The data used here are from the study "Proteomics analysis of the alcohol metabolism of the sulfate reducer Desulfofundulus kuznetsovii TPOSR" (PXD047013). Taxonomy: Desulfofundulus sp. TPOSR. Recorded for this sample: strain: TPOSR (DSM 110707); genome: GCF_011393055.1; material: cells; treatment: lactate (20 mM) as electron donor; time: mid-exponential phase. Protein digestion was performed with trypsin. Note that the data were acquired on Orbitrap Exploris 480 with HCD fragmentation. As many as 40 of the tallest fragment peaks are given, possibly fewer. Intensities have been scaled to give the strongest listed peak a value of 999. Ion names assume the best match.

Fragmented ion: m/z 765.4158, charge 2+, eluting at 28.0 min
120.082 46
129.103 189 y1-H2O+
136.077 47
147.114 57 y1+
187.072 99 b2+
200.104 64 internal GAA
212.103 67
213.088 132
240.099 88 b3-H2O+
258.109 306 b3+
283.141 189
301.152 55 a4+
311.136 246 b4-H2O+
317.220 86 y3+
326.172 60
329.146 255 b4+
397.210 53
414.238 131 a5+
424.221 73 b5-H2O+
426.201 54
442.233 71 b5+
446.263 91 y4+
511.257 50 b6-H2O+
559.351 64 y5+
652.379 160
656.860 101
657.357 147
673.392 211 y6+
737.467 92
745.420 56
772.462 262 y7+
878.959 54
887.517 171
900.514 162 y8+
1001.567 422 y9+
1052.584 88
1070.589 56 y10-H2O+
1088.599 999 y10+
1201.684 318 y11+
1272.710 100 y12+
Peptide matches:
* EGAALSTQVNLEGLK (confidence 99%)
Precursor mass error: +4.8 ppm | Stretches of unproven order: E1-G2, G13-L14